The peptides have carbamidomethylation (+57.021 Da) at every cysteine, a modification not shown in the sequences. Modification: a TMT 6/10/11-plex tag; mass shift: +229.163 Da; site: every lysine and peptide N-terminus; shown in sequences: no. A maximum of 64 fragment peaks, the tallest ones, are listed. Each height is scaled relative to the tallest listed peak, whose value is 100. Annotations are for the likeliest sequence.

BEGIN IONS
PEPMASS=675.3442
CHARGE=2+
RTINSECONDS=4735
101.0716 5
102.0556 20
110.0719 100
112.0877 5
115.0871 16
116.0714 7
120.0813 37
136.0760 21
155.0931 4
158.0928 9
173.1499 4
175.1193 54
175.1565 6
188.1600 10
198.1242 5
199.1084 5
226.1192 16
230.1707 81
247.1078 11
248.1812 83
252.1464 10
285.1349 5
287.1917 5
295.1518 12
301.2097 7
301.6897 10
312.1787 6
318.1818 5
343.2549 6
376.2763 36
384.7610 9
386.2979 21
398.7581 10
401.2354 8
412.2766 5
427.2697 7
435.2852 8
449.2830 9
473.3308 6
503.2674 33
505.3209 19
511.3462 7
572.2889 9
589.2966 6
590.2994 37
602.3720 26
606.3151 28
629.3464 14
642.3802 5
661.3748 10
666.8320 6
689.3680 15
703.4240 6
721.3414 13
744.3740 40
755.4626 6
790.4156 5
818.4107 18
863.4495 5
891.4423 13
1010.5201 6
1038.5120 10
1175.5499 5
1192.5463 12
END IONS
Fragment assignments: 110.07 H immonium; 112.09 R-NH3 immonium; 120.08 F immonium; 158.09 y1-NH3; 175.12 y1; 230.17 tag ion; 287.19 b1; 295.15 y2-NH3; 312.18 y2; 401.24 b2; 606.32 y4; 629.35 b4; 666.83 p-NH3++; 721.34 y5; 744.37 b5; 863.45 a6; 891.44 b6; 1010.52 a7; 1038.51 b7
Peptide: GNLDDFFHR (prob. 0.99)
Chemical formula: C58[13C]4H89N16[15N]O17
Theoretical neutral mass: 1348.6727 Da
Precursor mass error: +0.9 ppm
Explained intensity: 44%
Measured neutral mass: 1348.674 Da
Residues whose order the peaks leave open: L3-D4

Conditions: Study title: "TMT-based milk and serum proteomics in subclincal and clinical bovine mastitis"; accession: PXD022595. The analysed material came from Bos taurus. Naturally occurring bovine mastitis was studied by quantifying milk and serum proteome changes in healthy cows, cows with subclinical mastitis and cows with clinical mastitis. Samples from individual cows were TMT sixplex labelled together with a pooled internal standard and analysed by shotgun LC-MS/MS; these runs are the serum sets. Conditions of this sample: material: serum. The digest was prepared with trypsin. Data were collected on Q Exactive.